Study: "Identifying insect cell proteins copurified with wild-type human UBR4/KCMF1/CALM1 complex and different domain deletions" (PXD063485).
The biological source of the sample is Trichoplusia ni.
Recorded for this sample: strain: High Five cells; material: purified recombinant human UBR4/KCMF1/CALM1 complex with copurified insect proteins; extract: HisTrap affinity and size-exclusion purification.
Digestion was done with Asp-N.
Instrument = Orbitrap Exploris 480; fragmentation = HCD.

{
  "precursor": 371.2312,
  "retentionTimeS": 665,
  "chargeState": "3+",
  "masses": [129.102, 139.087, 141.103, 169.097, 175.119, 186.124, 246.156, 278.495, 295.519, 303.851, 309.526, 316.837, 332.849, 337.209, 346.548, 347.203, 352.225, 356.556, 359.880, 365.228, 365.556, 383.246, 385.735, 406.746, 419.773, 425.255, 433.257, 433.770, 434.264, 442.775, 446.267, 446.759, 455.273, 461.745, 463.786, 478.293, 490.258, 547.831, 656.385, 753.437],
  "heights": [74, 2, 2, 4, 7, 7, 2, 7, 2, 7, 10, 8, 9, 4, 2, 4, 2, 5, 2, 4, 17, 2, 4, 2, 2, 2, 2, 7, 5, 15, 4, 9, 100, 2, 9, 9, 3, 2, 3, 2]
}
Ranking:
1. GKPRGIRTAR: secure
Mods: none | Chemical formula: C46H86N20O12 | Precursor error: -1.5 ppm | Intensity explained: 54% | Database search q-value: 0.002 | Species: Trichoplusia ni | Precursor neutral mass: 1110.672 Da | Specificity: one end was not made by the enzyme
What each peak is: 169.097 -> b2-NH3, 175.119 -> y1, 186.124 -> b2, 246.156 -> y2, 309.526 -> y8+++, 337.209 -> y6++, 347.203 -> y3, 352.225 -> y9+++, 365.228 -> prec-H2O+++, 365.556 -> prec-NH3+++, 383.246 -> b7++, 406.746 -> y7-NH3++, 425.255 -> b8-NH3++, 433.770 -> b8++, 455.273 -> y8-NH3++, 463.786 -> y8++, 478.293 -> b5-H2O, 656.385 -> y6-NH3